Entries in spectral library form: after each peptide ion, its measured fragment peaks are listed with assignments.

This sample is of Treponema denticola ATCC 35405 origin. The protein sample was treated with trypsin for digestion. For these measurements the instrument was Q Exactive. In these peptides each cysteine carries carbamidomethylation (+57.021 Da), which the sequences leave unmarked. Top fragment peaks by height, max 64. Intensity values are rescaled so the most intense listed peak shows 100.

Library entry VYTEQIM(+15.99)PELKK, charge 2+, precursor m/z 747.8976
120.081   7, 129.102   78 = y1-H2O, 130.087   11 = y1-NH3
136.076   100 = Imm-Y, 147.113   27 = y1, 158.092   16
173.129   9, 175.119   82, 183.150   7
185.092   7, 201.123   12, 203.102   12
213.088   6, 215.140   10, 227.102   14
230.114   13, 231.098   10, 235.144   62 = a2
237.124   9, 242.187   12, 243.133   24
247.108   8, 258.110   8, 262.087   7
263.139   29 = b2, 265.118   8, 271.176   12
275.208   12 = y2, 288.204   7, 340.185   12 = int. PEL
341.149   9, 358.211   6, 359.159   15
364.190   8 = b3, 372.172   7, 373.182   6
375.235   19, 376.238   21, 388.291   12 = y3
441.201   9, 442.203   11, 460.215   10
468.280   13 = int. PELK, 504.276   24, 505.281   32
520.289   26, 521.291   60, 614.387   45 = y5
697.425   14 = y6-CH4SO, 712.368   7, 729.399   15
730.383   24, 761.419   13 = y6, 810.514   9
874.508   9 = y7, 921.541   9, 938.578   6
985.548   7 = y8-NH3, 1001.502   9, 1067.619   8
1131.623   7, 1168.659   18 = y10-CH4SO, 1177.580   9
1264.624   7
Probability correct: 0.99

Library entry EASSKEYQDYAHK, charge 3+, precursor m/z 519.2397
120.080   3, 127.086   2, 128.070   2
129.066   5, 129.102   100 = y1-H2O, 130.086   17 = y1-NH3
136.076   72 = Imm-Y, 147.077   5 = int. SS-CO, 147.113   19 = y1
155.082   37, 156.076   10, 173.092   24 = a2
175.072   3 = int. SS, 175.119   7, 181.110   5 = int. AH-CO
181.133   3, 183.076   10 = b2-H2O, 195.113   3
198.124   4 = int. SK-H2O, 201.087   6 = b2, 209.104   13 = int. AH
213.124   3, 216.134   12 = int. SK, 226.082   3
240.135   6 = int. KE-H2O, 244.093   3 = int. QD, 247.107   4
251.102   3 = int. DY-CO, 258.145   5 = int. KE, 259.641   3 = y4 2+
266.161   17 = y2-H2O, 270.107   4 = b3-H2O, 275.207   3
279.097   3 = int. DY, 284.171   21 = y2, 305.181   3
339.129   2, 345.177   3 = int. SKE, 355.208   12 = y3
372.165   5 = int. YAH, 414.199   4, 432.211   5 = int. SSKE
459.200   4, 475.249   3, 477.267   4
482.246   3, 485.237   3 = b5-H2O, 487.193   4 = int. DYAH
496.737   4, 505.206   3, 570.230   4
596.262   10, 596.345   3, 614.278   19 = b6-H2O
633.299   11 = y5, 648.359   4, 744.328   9 = y6-NH3
761.362   3 = y6, 777.341   5 = b7-H2O, 820.328   3
924.417   5 = y7, 1035.461   2 = y8-H2O, 1036.450   3 = y8-NH3
1053.474   4 = y8
Probability correct: 0.99

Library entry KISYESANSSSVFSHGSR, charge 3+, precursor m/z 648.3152
120.081   40 = Imm-F, 129.066   6, 129.102   100
130.086   11, 136.076   24 = Imm-Y, 147.113   21
156.078   6, 157.061   8, 166.062   5
171.114   5, 173.129   6, 174.088   6
175.119   13 = y1, 184.073   7, 185.056   7
195.088   6, 197.165   9, 201.123   6
202.082   16, 207.125   5, 218.151   5
223.107   21, 225.100   5, 228.619   9 = y4 2+
233.130   6, 235.121   10, 245.129   18 = y2-NH3
251.103   12, 258.146   5, 260.198   7
261.123   13, 263.139   31, 272.137   7 = y5 2+
273.124   10, 314.100   6, 319.173   22 = y3
331.236   7, 345.672   6 = y6 2+, 356.148   7
371.156   10, 380.146   6 = int. SYE, 389.169   6
432.281   10, 456.233   17 = y4, 492.264   13
543.263   34 = y5, 634.234   9, 683.839   9
688.835   9, 690.332   59 = y6, 731.871   5
732.363   9, 779.402   6 = b7, 789.404   15 = y7
876.433   23 = y8, 893.443   6 = b8, 963.468   13 = y9
964.466   18, 1050.488   10 = y10, 1051.506   6
1164.530   9 = y11, 1165.555   7, 1229.612   10
1235.600   6
Probability correct: 0.99

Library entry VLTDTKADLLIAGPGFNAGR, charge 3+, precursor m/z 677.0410
120.081   23 = Imm-F, 127.087   20 = int. GP-CO, 129.102   23
136.076   11, 147.113   7, 155.082   29 = int. GP
157.134   6 = int. IA-CO, 158.093   11 = y1-NH3, 159.092   7
175.119   21 = y1, 183.112   8, 185.129   9 = int. IA
185.165   58 = a2, 186.087   7 = int. NA, 199.180   8
212.103   7 = int. GPG, 213.160   27 = b2, 215.114   6 = y2-NH3
217.081   6 = int. TD, 230.150   6 = int. TK, 232.141   9 = y2
254.150   10, 300.156   9 = int. ADL, 303.178   14 = y3
331.175   6, 359.685   53 = y7 2+, 370.677   6
388.196   7 = y8 2+, 400.193   11 = y4-NH3, 413.240   7 = int. ADLL
417.222   22 = y4, 428.250   7 = int. KADL, 444.282   22
499.298   6, 527.226   9, 529.296   7
530.286   6 = b5, 541.339   13, 564.288   25 = y5
621.310   67 = y6, 632.289   8, 642.382   10
683.419   6, 701.337   9 = y7-NH3, 718.364   84 = y7
729.417   10 = b7, 745.372   16, 757.389   7
758.358   11 = y8-NH3, 775.384   100 = y8, 812.459   6
840.443   7, 844.439   18 = b8, 846.421   90 = y9
858.455   16 = y17 2+, 929.513   7, 939.517   8 = b9-H2O
957.526   30 = b9, 959.507   26 = y10, 967.489   7
970.534   17, 1052.599   8 = b10-H2O, 1070.610   22 = b10
1072.595   12 = y11
Probability correct: 0.99

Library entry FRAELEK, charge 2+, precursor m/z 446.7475
120.081   27 = Imm-F, 129.102   96 = y1-H2O, 130.050   8
130.086   84 = y1-NH3, 136.076   16, 141.066   8
141.102   3, 147.113   80 = y1, 157.097   3
158.092   5, 159.077   4, 159.113   9
169.061   10, 173.129   16, 175.119   18
185.165   6, 187.071   5, 187.108   3
195.088   3, 195.113   3, 197.128   6
201.087   6 = int. AE, 201.123   14, 204.134   6
215.139   5 = int. EL-CO, 216.134   3, 218.150   8
222.123   4, 226.118   3, 229.116   6
234.145   10, 240.134   10, 241.082   10
243.133   5 = int. EL, 245.128   4, 246.181   9
252.632   4 = b4 2+, 258.145   19 = y2-H2O, 259.091   3
276.155   5 = y2, 287.150   27 = b2-NH3, 295.176   5
298.103   5, 304.177   13 = b2, 312.156   3
333.214   15, 347.222   5 = a3, 358.187   10 = b3-NH3
375.213   6 = b3, 429.204   4, 459.235   3
476.263   26 = a4, 487.230   10 = b4-NH3, 504.257   100 = b4
572.321   3, 589.346   29 = a5, 600.310   4 = b5-NH3
616.357   3, 617.341   35 = b5, 718.388   46 = a6
746.383   22 = b6, 756.368   4, 763.411   5
764.395   8
Probability correct: 0.98